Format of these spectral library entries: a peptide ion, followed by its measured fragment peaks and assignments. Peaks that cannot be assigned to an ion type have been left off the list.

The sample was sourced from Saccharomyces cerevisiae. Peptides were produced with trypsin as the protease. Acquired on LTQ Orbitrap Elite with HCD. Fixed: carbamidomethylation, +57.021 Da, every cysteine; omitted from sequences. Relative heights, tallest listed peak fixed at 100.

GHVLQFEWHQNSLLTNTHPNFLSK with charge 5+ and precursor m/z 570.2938
	(110.0704,38) imm(H)
	(120.0798,81) imm(F)
	(129.1013,36) y1-H2O
	(130.0854,10) y1-NH3
	(147.1117,27) y1
	(159.0907,53) imm(W)
	(173.1275,22) int SL-CO
	(195.0866,61) b2
	(201.1217,16) int SL
	(216.0971,14) int TN
	(234.1438,24) y2
	(294.1546,69) b3
	(324.1422,13) int WH
	(359.1675,14) int PNF
	(407.2382,38) b4
	(472.2534,13) y8^2
	(494.2977,11) y4
	(529.2729,63) y9^2
	(535.2961,46) b5
	(579.7972,74) y10^2
	(608.3321,11) y5
	(627.3321,19) y11-H2O^2
	(631.8065,16) b10^2
	(636.3392,77) y11^2
	(679.6812,12) y17^3
	(680.3264,11) b11-NH3^2
	(682.3624,25) b6
	(688.3599,10) y6-NH3
	(688.8265,36) b11^2
	(692.8722,12) y12^2
	(705.3909,100) y6
	(723.3451,40) b12-H2O^2
	(723.8358,34) b12-NH3^2
	(732.3499,37) b12^2
	(779.8866,11) b13-H2O^2
	(780.3817,18) b13-NH3^2
	(811.4088,15) b7
	(824.4347,15) y7-H2O
	(842.4561,24) y7
	(926.4637,13) y8-NH3
	(943.4842,18) y8
	(997.4745,10) b8
	(1057.5327,15) y9
Confidence in the match: 99%

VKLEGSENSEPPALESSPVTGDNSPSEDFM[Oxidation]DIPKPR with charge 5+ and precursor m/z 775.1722
	(173.1278,9) int VT-CO
	(201.1228,8) int VT
	(266.1490,8) int PPA
	(272.1233,9) int SSP
	(272.1712,15) y2
	(274.1033,6) int EGS
	(379.2329,6) int PPAL
	(388.1458,8) int GSEN
	(429.1615,6) int PSED
	(470.2234,5) int PVTGD
	(483.2348,19) y12^3
	(497.3187,65) y4
	(508.2760,12) int PPALE
	(510.2685,6) y8^2
	(528.2523,5) b10-H2O^2
	(567.7842,5) y9^2
	(595.3078,5) int PPALES
	(610.4023,26) y5
	(632.3032,10) y10^2
	(669.8289,7) b13^2
	(675.8207,12) y11^2
	(692.3459,16) y12-CH4SO^2
	(706.6638,10) y19^3
	(724.3469,100) y12^2
	(726.3745,8) b14^2
	(735.8629,5) y13-CH4SO^2
	(743.3882,8) b7
	(767.8633,22) y13^2
	(790.8926,6) b15^2
	(791.3980,6) b15^2+i
	(816.3777,6) y14-NH3^2
	(816.8782,6) y14-NH3^2+i
	(824.8860,13) y14^2
	(857.4348,9) b8
	(868.9191,6) b17-H2O^2
	(869.4155,9) b17-NH3^2
	(872.4542,7) y7
	(877.9276,5) b17^2
	(882.4037,9) y15^2
	(901.4281,5) y25^3
	(910.9113,20) y16^2
	(926.4547,8) b18^2
	(933.7737,10) y26^3
	(944.4604,13) b9
	(952.4260,7) y17-H2O^2
	(952.9224,15) y17-NH3^2
	(961.4339,34) y17^2
	(1002.4514,7) y18-NH3^2
	(1055.4966,15) b10-H2O
	(1059.4907,11) y19^2
	(1073.5084,82) b10
	(1134.5573,7) y9
	(1338.6525,6) b13
	(1447.6851,10) y12
Confidence in the match: 99%

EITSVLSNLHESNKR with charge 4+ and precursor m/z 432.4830
	(110.0705,9) imm(H)
	(159.1119,26) int SV-CO
	(161.0912,13) int TS-CO
	(171.0756,6) int TS-H2O
	(173.1277,2) int LS-CO
	(175.1180,19) y1
	(185.1639,47) int VL-CO
	(187.1068,8) int SV
	(189.0861,10) int TS
	(201.1227,3) int LS
	(202.0814,9) int SN
	(213.1589,18) int VL
	(215.1380,30) a2
	(225.1223,7) b2-H2O
	(243.1330,8) b2
	(251.1496,2) int LH
	(297.1550,2) int LSN-H2O
	(308.1601,4) y5-H2O^2
	(315.1659,7) int LSN
	(326.1702,12) b3-H2O
	(377.1814,11) y6-NH3^2
	(385.6982,26) y6^2
	(399.8822,4) y10^3
	(413.2021,8) b4-H2O
	(442.2405,12) y7^2
	(452.2269,3) int SNLH
	(490.7486,3) y8-NH3^2
	(499.2625,18) y8^2
	(504.2884,17) y4
	(512.2709,5) b5-H2O
	(533.7731,5) y9-H2O^2
	(534.2668,10) y9-NH3^2
	(542.7782,100) y9^2
	(590.3155,11) y10-H2O^2
	(590.8099,11) y10-NH3^2
	(599.3203,89) y10^2
	(615.3254,3) y5-H2O
	(616.3085,3) y5-NH3
	(633.3319,44) y5
	(639.8513,2) y11-H2O^2
	(640.3423,3) y11-NH3^2
	(648.8547,21) y11^2
	(692.3689,12) y12^2
	(753.3690,2) y6-NH3
	(770.3898,45) y6
	(883.4735,8) y7
	(997.5143,4) y8
	(1084.5490,6) y9
Confidence in the match: 99%